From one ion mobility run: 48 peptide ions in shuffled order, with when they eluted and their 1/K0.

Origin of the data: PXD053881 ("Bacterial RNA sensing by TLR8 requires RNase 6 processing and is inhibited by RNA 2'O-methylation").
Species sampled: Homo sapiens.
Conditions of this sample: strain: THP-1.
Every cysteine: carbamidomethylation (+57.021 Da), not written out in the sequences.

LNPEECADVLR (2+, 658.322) RT 42.8 min; 1/K0 = 0.921
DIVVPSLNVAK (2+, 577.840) RT 64.5 min; 1/K0 = 0.884
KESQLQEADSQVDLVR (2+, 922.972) RT 52.2 min; 1/K0 = 1.148
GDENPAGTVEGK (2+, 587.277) RT 10.5 min; 1/K0 = 0.867
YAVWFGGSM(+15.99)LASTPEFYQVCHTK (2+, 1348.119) RT 78.0 min; 1/K0 = 1.427
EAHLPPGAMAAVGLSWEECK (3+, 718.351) RT 70.6 min; 1/K0 = 1.028
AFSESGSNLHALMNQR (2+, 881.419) RT 42.9 min; 1/K0 = 1.119
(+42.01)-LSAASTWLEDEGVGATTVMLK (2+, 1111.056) RT 89.0 min; 1/K0 = 1.241
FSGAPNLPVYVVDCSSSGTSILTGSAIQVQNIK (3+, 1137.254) RT 87.0 min; 1/K0 = 1.314
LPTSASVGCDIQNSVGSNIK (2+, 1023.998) RT 59.4 min; 1/K0 = 1.162
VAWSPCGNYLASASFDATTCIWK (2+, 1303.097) RT 86.0 min; 1/K0 = 1.303
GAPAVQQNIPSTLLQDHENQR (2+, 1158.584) RT 52.0 min; 1/K0 = 1.234
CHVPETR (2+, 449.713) RT 3.0 min; 1/K0 = 0.775
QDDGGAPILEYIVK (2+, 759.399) RT 80.1 min; 1/K0 = 1.016
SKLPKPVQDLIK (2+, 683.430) RT 40.5 min; 1/K0 = 0.981
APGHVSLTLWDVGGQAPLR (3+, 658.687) RT 72.2 min; 1/K0 = 0.845
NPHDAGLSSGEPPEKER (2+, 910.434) RT 7.8 min; 1/K0 = 1.104
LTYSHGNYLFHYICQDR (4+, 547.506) RT 57.4 min; 1/K0 = 0.841
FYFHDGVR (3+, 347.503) RT 26.7 min; 1/K0 = 0.721
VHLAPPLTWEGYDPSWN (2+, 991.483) RT 83.5 min; 1/K0 = 1.167
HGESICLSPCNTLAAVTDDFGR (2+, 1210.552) RT 78.8 min; 1/K0 = 1.246
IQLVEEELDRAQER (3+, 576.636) RT 49.3 min; 1/K0 = 0.849
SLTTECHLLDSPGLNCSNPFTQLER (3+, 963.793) RT 77.6 min; 1/K0 = 0.964
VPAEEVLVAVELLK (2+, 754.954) RT 89.1 min; 1/K0 = 1.025
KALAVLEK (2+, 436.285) RT 12.4 min; 1/K0 = 0.787
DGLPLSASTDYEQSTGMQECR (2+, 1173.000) RT 60.1 min; 1/K0 = 1.215
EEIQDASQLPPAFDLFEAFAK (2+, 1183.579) RT 95.0 min; 1/K0 = 1.269
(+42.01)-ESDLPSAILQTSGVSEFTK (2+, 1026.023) RT 86.0 min; 1/K0 = 1.171
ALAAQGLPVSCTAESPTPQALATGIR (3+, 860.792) RT 71.7 min; 1/K0 = 1.001
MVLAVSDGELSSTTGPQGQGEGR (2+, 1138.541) RT 56.2 min; 1/K0 = 1.207
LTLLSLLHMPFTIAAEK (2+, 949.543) RT 92.5 min; 1/K0 = 1.219
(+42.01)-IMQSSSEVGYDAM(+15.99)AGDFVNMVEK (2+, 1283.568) RT 64.6 min; 1/K0 = 1.424
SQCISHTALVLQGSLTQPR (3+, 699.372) RT 53.9 min; 1/K0 = 0.971
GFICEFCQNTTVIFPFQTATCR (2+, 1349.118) RT 87.8 min; 1/K0 = 1.355
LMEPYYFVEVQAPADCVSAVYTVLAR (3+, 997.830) RT 92.4 min; 1/K0 = 1.063
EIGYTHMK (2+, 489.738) RT 9.9 min; 1/K0 = 0.850
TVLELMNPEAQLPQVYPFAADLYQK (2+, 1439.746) RT 91.2 min; 1/K0 = 1.435
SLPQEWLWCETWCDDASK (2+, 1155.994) RT 85.0 min; 1/K0 = 1.199
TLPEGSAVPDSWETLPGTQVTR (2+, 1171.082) RT 73.1 min; 1/K0 = 1.246
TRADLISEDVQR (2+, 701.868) RT 23.2 min; 1/K0 = 0.984
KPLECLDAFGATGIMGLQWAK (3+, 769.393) RT 85.2 min; 1/K0 = 0.923
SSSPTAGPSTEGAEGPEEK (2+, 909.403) RT 27.5 min; 1/K0 = 1.076
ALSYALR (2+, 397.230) RT 36.2 min; 1/K0 = 0.766
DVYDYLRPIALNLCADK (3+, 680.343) RT 85.2 min; 1/K0 = 0.848
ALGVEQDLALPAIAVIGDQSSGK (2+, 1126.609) RT 86.5 min; 1/K0 = 1.245
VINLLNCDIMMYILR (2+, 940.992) RT 94.6 min; 1/K0 = 1.134
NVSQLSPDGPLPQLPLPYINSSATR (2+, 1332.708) RT 86.4 min; 1/K0 = 1.325
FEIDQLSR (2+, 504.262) RT 46.5 min; 1/K0 = 0.840